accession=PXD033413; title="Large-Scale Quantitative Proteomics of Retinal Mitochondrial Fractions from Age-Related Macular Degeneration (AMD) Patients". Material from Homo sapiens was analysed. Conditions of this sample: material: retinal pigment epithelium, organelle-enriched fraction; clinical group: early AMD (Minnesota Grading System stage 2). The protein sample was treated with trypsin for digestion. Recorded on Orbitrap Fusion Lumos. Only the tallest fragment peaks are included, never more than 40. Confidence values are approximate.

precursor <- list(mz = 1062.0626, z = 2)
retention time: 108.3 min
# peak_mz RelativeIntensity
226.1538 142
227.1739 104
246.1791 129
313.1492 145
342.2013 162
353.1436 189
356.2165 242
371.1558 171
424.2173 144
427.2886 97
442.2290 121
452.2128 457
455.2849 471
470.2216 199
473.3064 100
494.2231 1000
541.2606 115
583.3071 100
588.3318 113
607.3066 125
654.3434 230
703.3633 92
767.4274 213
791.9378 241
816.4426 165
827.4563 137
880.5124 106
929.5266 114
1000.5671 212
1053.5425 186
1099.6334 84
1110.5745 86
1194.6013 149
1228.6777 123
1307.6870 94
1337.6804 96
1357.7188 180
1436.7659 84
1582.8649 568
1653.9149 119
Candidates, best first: {"[-17.0265]-QTASVAPKEEVAILDDNLVK": 0.99}
Formula: C93H155N23O33; Monoisotopic mass: 2122.1158 Da; Bond coverage: 13 of 19; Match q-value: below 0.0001; Source protein: Sodium/iodide cotransporter (SLC5A5, Q92911); Position in protein: 570-589; Species: Homo sapiens; Residues the ladder does not order: Q1-S4, P7-K8, N17-L18, V19-K20
Peak annotations: y2 at 246.1791 | y4 at 473.3064 | y5 at 588.3318 | y6 at 703.3633 | y7 at 816.4426 | y8 at 929.5266 | y9 at 1000.5671 | y10 at 1099.6334 | y11 at 1228.6777 | y12 at 1357.7188 | y14 at 1582.8649 | y14^2 at 791.9378 | y15 at 1653.9149 | y15^2 at 827.4563 | b4 at 371.1558 | b5 at 470.2216 | b6 at 541.2606 | b12 at 1194.6013 | b13 at 1307.6870 | b13^2 at 654.3434 | b4-H2O at 353.1436 | b5-H2O at 452.2128 | a5 at 442.2290 | p-NH3^2 at 1053.5425 | PK internal at 226.1538 | IL internal at 227.1739 | ILD internal at 342.2013 | PKEEV internal at 583.3071